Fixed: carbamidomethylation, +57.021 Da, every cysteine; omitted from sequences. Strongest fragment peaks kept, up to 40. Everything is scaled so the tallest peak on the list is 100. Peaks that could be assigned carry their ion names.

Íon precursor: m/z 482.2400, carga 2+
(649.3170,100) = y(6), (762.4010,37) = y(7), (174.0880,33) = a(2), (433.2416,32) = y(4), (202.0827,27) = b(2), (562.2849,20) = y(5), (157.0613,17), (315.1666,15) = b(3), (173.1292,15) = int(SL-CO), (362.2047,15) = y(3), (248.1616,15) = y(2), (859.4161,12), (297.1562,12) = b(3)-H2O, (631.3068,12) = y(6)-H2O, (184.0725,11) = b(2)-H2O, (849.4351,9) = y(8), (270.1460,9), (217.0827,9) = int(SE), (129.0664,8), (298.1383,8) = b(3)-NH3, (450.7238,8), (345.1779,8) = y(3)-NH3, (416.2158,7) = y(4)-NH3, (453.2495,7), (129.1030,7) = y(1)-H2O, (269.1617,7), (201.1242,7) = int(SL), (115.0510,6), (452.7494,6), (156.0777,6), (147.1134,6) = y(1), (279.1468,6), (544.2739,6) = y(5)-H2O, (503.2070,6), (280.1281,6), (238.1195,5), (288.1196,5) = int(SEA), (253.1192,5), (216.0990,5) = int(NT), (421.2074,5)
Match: NSLSEANTK [firm]
Mods: none | Elemental formula: C38H66N12O17 | Monoisotopic mass: 962.4669 Da | Error: -1.5 ppm | Share of listed intensity explained: 78% | Bond coverage: 8 of 8

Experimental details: The sample analysed here came from Homo sapiens. Proteins were subjected to digestion with trypsin. The fragments were produced by HCD.